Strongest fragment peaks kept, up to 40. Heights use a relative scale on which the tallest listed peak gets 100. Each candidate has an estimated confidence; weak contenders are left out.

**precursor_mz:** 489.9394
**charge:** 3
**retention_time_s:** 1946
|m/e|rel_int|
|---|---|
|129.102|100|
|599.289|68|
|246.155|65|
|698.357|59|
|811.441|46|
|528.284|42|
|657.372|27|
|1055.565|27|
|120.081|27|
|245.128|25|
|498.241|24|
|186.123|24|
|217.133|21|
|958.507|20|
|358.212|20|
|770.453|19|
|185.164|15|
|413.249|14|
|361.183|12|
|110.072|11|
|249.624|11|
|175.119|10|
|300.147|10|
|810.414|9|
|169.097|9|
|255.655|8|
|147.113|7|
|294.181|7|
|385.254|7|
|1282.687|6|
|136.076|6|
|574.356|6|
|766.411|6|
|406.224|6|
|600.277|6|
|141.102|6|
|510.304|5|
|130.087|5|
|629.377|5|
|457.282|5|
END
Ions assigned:
y1 +R 175.119
y2 +A 246.155
y3 +D 361.183
y4 +H 498.241
y4++ 249.624
y5 +T 599.289
y5++ 300.147
y6 +V 698.357
y7 +L 811.441
y7++ 406.224
y8 +F 958.507
y9 +P 1055.565
y9++ 528.284
y12 +GGI 1282.687
b2 +GK 186.123
b5 +GGI 413.249
b6 +P 510.304
b6++ 255.655
b7 +F 657.372
b8 +L 770.453
b2-NH3 169.097
a5 385.254
a7 629.377
internal-PF-CO 217.133
internal-PF 245.128
internal-IPF 358.212
internal-PFLV 457.282
imm. H 110.072
imm. F 120.081
First choice: GKGGIPFLVTHDAR - secure
Precursor mass error: -2.1 ppm | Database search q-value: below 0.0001 | Organism: Sordaria macrospora | Measured neutral mass: 1466.796 Da | Peptide ends: one end was not made by the enzyme | Residues the ladder does not order: G1-K2, G3-I5

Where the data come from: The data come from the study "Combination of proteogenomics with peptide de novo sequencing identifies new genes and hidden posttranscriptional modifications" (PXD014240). The sample originates from Sordaria macrospora. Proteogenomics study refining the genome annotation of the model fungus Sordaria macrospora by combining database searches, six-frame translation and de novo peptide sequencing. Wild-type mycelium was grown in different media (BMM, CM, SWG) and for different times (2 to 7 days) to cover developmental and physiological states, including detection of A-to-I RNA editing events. Experimental condition: strain: R19027 (wild type); genotype: wild type; genome: PRJNA391581; material: mycelium; time: 7 days; medium: BMM liquid medium; method: trypsin digestion, pH 8. Digest: trypsin.